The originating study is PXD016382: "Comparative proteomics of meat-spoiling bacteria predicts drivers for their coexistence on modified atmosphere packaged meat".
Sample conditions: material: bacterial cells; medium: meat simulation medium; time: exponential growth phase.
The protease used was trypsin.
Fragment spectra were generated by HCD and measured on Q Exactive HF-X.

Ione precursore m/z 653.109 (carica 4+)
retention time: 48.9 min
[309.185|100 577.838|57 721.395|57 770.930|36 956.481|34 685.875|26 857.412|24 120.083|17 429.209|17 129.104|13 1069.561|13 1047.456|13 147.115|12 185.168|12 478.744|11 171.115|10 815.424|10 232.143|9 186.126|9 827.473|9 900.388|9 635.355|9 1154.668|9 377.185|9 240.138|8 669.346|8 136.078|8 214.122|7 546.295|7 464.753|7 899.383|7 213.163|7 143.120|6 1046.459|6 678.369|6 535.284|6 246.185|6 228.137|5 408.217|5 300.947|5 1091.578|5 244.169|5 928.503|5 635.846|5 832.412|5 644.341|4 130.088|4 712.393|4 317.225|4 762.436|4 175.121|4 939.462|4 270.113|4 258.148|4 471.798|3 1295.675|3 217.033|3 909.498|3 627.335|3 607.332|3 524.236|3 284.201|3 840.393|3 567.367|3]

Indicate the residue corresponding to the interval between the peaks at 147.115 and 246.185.
The spacing of 99.070 matches valine (V), whose residue mass is 99.068.

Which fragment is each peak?
147.115 [y1 +K]; 246.185 [y2 +V]; 317.225 [y3 +A]; 244.169 [y5++ +GI]; 471.798 [y9++]; 1154.668 [y11 +PD]; 577.838 [y11++]; 635.355 [y12++ +D]; 685.875 [y13++ +T]; 721.395 [y14++ +A]; 770.930 [y15++ +V]; 827.473 [y16++ +L]; 1091.578 [y21++]; 171.115 [b2 +LG]; 857.412 [b8]; 429.209 [b8++]; 956.481 [b9 +V]; 478.744 [b9++]; 1069.561 [b10 +L]; 535.284 [b10++]; 129.104 [y1-H2O]; 130.088 [y1-NH3]; 712.393 [y14-H2O++]; 939.462 [b9-NH3]; 143.120 [a2]; 185.168 [int VL-CO]; 213.163 [int VL]; 240.138 [int EK-H2O]; 258.148 [int EK]; 284.201 [int LVA]

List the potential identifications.
LGEKENADVLVATDPDADRLGIAVK (99%)
Likely also present: NVYIHAFLDGR (2+, m/z 652.85): 175.121 [y1]; 214.122 [b2]; 232.143 [y2]; 377.185 [b3]; 607.332 [y5]; 627.335 [b5]; 678.369 [y6]; 815.424 [y7]